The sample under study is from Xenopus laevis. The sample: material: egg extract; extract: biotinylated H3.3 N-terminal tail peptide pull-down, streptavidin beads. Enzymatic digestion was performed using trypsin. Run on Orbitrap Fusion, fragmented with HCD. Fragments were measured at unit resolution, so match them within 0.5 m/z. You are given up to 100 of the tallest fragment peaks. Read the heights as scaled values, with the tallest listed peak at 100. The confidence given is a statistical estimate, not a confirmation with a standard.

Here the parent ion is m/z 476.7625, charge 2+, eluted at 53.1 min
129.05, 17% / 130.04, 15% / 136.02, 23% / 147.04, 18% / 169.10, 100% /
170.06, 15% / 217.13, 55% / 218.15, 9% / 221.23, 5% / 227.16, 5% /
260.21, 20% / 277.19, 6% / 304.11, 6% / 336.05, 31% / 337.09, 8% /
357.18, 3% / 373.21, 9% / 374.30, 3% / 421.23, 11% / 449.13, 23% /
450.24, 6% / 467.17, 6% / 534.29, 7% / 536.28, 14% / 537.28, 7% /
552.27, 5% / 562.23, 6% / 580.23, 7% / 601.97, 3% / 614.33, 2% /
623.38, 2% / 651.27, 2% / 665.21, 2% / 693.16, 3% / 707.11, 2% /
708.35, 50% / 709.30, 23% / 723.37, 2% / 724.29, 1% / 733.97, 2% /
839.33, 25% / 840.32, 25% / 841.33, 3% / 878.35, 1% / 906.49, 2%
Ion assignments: {"129.05": "y1-H2O", "136.02": "immonium Y", "147.04": "y1", "217.13": "a2", "227.16": "b2-H2O", "260.21": "y2", "373.21": "y3", "374.30": "y3 isotope", "536.28": "y4", "552.27": "a5", "562.23": "b5-H2O", "580.23": "b5", "651.27": "y5", "665.21": "a6", "693.16": "b6", "708.35": "y6", "709.30": "y6 isotope", "839.33": "y7"}
Proposed peptides:
#1 LMGDYLLK 0.99
Mods: none | Molecular formula: C44H73N9O12S | Monoisotopic mass: 951.5099 Da | Explained intensity: 49% | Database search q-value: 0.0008 | Residues whose order the peaks leave open: none